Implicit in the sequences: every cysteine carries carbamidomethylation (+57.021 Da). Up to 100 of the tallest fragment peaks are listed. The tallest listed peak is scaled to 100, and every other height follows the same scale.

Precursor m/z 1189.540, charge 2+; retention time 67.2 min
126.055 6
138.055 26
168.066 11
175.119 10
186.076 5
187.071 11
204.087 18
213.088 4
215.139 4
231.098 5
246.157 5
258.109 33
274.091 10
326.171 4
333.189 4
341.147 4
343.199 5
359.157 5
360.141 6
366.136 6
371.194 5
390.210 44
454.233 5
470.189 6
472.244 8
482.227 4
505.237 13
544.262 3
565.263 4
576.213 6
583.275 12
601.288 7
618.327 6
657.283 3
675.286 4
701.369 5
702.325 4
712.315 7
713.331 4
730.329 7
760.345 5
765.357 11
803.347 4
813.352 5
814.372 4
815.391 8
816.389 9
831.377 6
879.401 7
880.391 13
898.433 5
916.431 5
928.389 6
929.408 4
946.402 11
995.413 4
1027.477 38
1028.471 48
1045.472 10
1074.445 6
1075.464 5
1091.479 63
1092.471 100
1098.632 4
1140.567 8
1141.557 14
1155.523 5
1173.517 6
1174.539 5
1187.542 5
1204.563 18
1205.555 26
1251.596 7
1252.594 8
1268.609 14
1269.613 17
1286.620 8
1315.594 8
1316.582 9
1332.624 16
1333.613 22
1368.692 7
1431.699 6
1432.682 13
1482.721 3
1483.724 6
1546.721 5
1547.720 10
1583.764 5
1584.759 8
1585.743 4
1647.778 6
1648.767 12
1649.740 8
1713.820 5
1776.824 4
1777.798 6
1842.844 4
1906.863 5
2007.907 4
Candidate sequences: {"GEALTEETDVQLPDN(deam)M(ox)IDGSAR": "98%"}
Chemical formula: C96H156N26O42S
Share of listed intensity explained: 64%
Bond coverage: 20 of 21
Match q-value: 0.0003
Precursor neutral mass: 2377.065 Da
Order not shown by the fragments: G1-E2
Fragment matches:
1092.471: y10+
1028.471: y10-CH4SO+
390.210: y4+
1027.477: b10-H2O+
258.109: b3+
1205.555: y11+
1333.613: y12+
1269.613: y12-CH4SO+
1141.557: y11-CH4SO+
1268.609: b12-H2O+
880.391: y8+
505.237: y5+
1432.682: y13+
583.275: b6-H2O+
1648.767: y15+
765.357: y7+
187.071: b2+
946.402: b9+
1045.472: b10+
1547.720: y14+
175.119: y1+
1316.582: y12-NH3+
816.389: y8-CH4SO+
1584.759: y15-CH4SO+
1315.594: y12-H2O+
1286.620: b12+
472.244: b5+
730.329: b7+
712.315: b7-H2O+
601.288: b6+
1777.798: y16+
831.377: b8+
360.141: int(TEE)
1074.445: y10-H2O+
618.327: y6+
1173.517: b11+
928.389: b9-H2O+
231.098: int(TE)
813.352: b8-H2O+
1187.542: y11-H2O+
1155.523: b11-H2O+
371.194: b4+
246.157: y2+
1906.863: y17+
454.233: b5-H2O+
343.199: a4+
326.171: int(LPD)
1842.844: y17-CH4SO+
995.413: y9+
2007.907: y18+
215.139: int(LT)
333.189: y3+
213.088: int(PD)

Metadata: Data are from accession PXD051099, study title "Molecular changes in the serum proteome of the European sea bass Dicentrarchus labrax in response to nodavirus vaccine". Sample: Dicentrarchus labrax. Experimental condition: material: blood serum. The protease used was trypsin. Spectrometer: Orbitrap Exploris 480.